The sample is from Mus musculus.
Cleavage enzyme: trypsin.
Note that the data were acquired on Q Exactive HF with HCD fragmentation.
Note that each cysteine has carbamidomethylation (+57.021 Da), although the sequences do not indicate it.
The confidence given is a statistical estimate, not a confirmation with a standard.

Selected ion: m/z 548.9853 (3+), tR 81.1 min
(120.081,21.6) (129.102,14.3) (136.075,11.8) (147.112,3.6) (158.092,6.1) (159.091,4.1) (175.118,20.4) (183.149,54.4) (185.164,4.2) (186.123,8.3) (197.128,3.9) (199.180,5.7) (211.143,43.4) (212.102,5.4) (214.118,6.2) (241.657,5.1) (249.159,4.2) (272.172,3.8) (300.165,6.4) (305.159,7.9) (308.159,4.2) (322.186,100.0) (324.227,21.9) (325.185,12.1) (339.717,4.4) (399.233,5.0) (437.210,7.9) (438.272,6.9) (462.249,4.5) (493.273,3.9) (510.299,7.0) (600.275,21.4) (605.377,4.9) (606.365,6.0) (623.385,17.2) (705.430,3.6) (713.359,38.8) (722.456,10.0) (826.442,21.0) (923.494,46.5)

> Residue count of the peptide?
Length: 14 residues.

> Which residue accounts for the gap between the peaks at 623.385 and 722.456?
The gap equals 99.071 and corresponds to valine (V), which has a residue mass of 99.068.

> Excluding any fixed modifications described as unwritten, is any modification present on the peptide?
None to report.

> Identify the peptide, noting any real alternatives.
GKNPLLVPLLYDFR - 99%

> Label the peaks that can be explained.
{"175.118": "y1 +R", "322.186": "y2 +F", "437.210": "y3 +D", "600.275": "y4 +Y", "713.359": "y5 +L", "826.442": "y6 +L", "923.494": "y7 +P", "462.249": "y7^2", "186.123": "b2 +GK", "300.165": "b3 +N", "510.299": "b5 +PL", "623.385": "b6 +L", "722.456": "b7 +V", "158.092": "y1-17", "305.159": "y2-17", "493.273": "b5-17", "605.377": "b6-18", "705.430": "b7-17", "272.172": "a3", "183.149": "internal PL-28", "197.128": "internal VP", "211.143": "internal PL", "212.102": "internal NP", "324.227": "internal PLL", "325.185": "internal NPL", "438.272": "internal NPLL", "120.081": "immonium F", "136.075": "immonium Y"}

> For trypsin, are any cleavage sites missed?
1: after K2.